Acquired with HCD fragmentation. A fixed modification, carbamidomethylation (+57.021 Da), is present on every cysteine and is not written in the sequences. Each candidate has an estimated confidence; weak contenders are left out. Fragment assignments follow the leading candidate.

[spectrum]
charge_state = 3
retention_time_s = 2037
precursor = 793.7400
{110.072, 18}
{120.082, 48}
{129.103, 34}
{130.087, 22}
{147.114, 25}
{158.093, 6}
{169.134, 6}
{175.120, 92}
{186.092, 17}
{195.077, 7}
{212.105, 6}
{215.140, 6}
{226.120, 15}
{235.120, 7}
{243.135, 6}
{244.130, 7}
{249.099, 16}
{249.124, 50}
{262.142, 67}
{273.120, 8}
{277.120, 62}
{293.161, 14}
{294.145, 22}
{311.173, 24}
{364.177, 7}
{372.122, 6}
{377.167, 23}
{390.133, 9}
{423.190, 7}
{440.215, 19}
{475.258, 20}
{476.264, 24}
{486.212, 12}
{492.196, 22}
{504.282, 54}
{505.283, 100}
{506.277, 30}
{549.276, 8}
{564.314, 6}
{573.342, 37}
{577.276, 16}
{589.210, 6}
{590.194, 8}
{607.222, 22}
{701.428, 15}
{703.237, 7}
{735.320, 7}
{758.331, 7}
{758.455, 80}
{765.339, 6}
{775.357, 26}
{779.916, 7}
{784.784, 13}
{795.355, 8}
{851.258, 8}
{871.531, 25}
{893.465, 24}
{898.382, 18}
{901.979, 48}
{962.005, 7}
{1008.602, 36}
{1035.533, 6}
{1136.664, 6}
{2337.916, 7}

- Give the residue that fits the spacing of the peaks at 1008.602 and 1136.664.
  The separation is 128.062, consistent with glutamine (Q) at residue mass 128.059.

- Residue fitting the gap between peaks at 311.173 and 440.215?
  A residue mass of 129.043, that of glutamate (E), matches the observed gap of 129.042.

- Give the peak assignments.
  110.072 imm. H
120.082 imm. F
158.093 y1-NH3
175.120 y1
195.077 b2-NH3
212.105 b2
215.140 internal-TI
235.120 internal-HP
293.161 b3-H2O
294.145 b3-NH3
311.173 b3
423.190 b4-NH3
440.215 b4
573.342 y5
577.276 b5
701.428 y6
758.455 y7
779.916 y15++
871.531 y8
893.465 y17-NH3++
901.979 y17++
962.005 y18-NH3++
1008.602 y9
1136.664 y10

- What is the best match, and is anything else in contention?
  NPVEHPFGGGNHQHIGKPSTIR - probable, 90%